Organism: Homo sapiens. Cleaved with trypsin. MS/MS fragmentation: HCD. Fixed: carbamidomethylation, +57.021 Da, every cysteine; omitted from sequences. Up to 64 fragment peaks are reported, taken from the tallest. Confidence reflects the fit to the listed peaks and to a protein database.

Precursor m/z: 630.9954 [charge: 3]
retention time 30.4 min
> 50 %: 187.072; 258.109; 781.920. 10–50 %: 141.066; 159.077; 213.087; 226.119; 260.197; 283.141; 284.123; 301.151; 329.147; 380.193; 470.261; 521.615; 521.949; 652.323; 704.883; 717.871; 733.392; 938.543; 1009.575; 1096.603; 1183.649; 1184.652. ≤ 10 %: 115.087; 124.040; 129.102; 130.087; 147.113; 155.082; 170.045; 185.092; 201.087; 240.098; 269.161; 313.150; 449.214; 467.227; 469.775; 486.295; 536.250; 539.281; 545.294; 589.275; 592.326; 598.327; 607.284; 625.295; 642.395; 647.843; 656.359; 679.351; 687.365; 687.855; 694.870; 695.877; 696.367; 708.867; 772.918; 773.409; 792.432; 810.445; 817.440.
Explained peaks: y1 +K = 147.113; y2 +L = 260.197; y4 +PQ(+0.98) = 486.295; y5 +R = 642.395; y8 +PAQ = 938.543; y8++ = 469.775; y9 +A = 1009.575; y11 +SS = 1183.649; y11++ = 592.326; y12++ +Q = 656.359; y13++ +P = 704.883; y14++ +G = 733.392; y15++ +P = 781.920; y16++ +A = 817.440; y16+++ = 545.294; b2 +GE = 187.072; b3 +A = 258.109; b4 +A = 329.147; y1-H2O = 129.102; y1-NH3 = 130.087; y12-NH3++ = 647.843; y13-H2O++ = 695.877; y13-NH3++ = 696.367; y15-H2O++ = 772.918; y15-NH3++ = 773.409; b3-H2O = 240.098; a2 = 159.077; a4 = 301.151; int(PG) = 155.082; int(EA) = 201.087; int(PQ) = 226.119; int(GPQ) = 283.141; int(PQS) = 313.150; int(PGPQ) = 380.193; int(PGPQS) = 467.227; int(PAQRPQ(+0.98)) = 679.351; y11 isotope = 1184.652
Best candidate: GEAAPGPQSSAPAQRPQ(+0.98)LK (prob. 99%)
Molecular formula: C80H131N25O28; Theoretical neutral mass: 1889.9595 Da; Precursor error: +2.6 ppm; Bonds covered: 13 of 18; Source protein: Protein phosphatase 1 regulatory subunit 15A (PPP1R15A, O75807); Location: 282-300; Organism: Homo sapiens; Precursor neutral mass: 1889.964 Da; Order not shown by the fragments: G1-E2, P12-Q14, P16-Q17